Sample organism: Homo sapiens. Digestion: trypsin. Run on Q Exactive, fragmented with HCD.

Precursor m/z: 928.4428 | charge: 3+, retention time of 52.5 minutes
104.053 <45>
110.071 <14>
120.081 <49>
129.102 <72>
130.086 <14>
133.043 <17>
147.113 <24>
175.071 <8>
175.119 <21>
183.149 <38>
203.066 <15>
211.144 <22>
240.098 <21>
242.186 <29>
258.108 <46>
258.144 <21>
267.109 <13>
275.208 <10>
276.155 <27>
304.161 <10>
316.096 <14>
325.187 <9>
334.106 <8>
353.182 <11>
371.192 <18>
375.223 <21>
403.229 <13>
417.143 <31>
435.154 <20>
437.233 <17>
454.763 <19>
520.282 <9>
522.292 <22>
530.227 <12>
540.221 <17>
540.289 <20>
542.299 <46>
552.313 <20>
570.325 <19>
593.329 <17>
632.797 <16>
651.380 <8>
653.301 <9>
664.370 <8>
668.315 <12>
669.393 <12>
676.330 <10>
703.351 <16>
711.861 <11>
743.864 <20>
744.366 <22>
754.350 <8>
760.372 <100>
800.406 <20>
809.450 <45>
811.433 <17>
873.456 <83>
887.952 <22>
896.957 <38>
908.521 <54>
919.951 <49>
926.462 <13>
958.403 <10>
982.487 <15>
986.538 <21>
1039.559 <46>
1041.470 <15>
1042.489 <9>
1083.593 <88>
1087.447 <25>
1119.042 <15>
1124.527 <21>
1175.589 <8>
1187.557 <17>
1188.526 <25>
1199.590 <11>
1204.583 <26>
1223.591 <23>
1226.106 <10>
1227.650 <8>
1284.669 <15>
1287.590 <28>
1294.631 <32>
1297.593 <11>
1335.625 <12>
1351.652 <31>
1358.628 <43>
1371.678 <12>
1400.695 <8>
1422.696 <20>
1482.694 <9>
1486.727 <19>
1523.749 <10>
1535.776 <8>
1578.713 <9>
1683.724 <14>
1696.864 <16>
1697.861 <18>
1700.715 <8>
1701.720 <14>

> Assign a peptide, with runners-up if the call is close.
DSMTISWHEPLSDGGSPILGYHVER
Certainty: 99%

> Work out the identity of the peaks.
104.05	M immonium
110.07	H immonium
175.07	a2+
175.12	y1+
203.07	b2+
304.16	y2+
316.10	b3-H2O+
334.11	b3+
403.23	y3+
417.14	b4-H2O+
435.15	b4+
437.23	y7++
530.23	b5-H2O+
540.22	int SWHE
540.29	y4+
542.30	y9++
703.35	y5+
743.86	y14++
744.37	y14++ iso1
760.37	y6+
800.41	y15++
873.46	y7+
958.40	b8+
986.54	y8+
1083.59	y9+
1087.45	b9+
1227.65	y11+
1284.67	y12+
1297.59	b11+
1486.73	y14+
1696.86	y16+
1697.86	y16+ iso1
1700.72	b16+
1701.72	b16+ iso1
Probably co-isolated: EQLKAVM(ox)DDFAAFVEK [z=2] - y1+ 147.11, b2+ 258.11, y2+ 276.16, b3+ 371.19, y3+ 375.22, y4+ 522.29, b5+ 570.33, y5+ 593.33, y6+ 664.37, b6+ 669.39, y7+ 811.43, y8+ 926.46, y10+ 1188.53, y11+ 1287.59, b12+ 1335.63, y12+ 1358.63, b13+ 1482.69